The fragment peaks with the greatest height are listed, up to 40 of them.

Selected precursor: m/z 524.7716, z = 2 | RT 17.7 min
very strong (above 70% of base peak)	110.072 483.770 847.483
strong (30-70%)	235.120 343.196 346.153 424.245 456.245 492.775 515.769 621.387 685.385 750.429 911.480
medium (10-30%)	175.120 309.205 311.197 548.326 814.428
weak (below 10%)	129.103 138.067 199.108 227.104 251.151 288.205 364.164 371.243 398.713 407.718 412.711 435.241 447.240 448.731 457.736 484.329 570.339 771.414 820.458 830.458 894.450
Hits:
- HPEHLM[Oxidation]LR 99%
Modifications: oxidation on M6 | Calculated mass: 1047.5284 Da | Explained intensity: 87% | Bond coverage: 7 of 7 | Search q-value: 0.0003 | From protein: Protein ref(2)P (ref(2)P, P14199) | Protein positions: 160-167 | Protein's organism: Drosophila melanogaster | Neutral mass: 1047.529 Da
Ions assigned:
m/z 110.072: imm(H)
m/z 175.120: y1+
m/z 199.108: int. PE-CO
m/z 227.104: int. PE
m/z 235.120: b2+
m/z 251.151: int. HL
m/z 288.205: y2+
m/z 311.197: y5-CH4SO++
m/z 343.196: y5++
m/z 346.153: b3-H2O+
m/z 364.164: b3+
m/z 371.243: y3-CH4SO+
m/z 398.713: y6-H2O++
m/z 407.718: y6++
m/z 424.245: y7-CH4SO++
m/z 435.241: y3+
m/z 447.240: y7-H2O++
m/z 456.245: y7++
m/z 484.329: y4-CH4SO+
m/z 492.775: parent-CH4SO++
m/z 515.769: parent-H2O++
m/z 548.326: y4+
m/z 621.387: y5-CH4SO+
m/z 685.385: y5+
m/z 750.429: y6-CH4SO+
m/z 814.428: y6+
m/z 847.483: y7-CH4SO+
m/z 894.450: y7-NH3+
m/z 911.480: y7+

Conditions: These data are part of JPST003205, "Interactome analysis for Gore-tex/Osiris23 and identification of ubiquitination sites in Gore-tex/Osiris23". Sample: Drosophila melanogaster. The study asks how the ER protein Gore-tex/Osiris23 (Gox) drives nanopore formation in Drosophila olfactory hair cuticle through ER-phagy and endocytosis. Affinity purification mass spectrometry of tagged Gox expressed in S2 cells was used to find interacting proteins, and a PTM analysis mapped Gox ubiquitination sites. Experimental condition: strain: Schneider 2 (S2) cells; material: cultured cells; medium: Sf-900II serum-free medium. Peptides were generated by digestion with trypsin.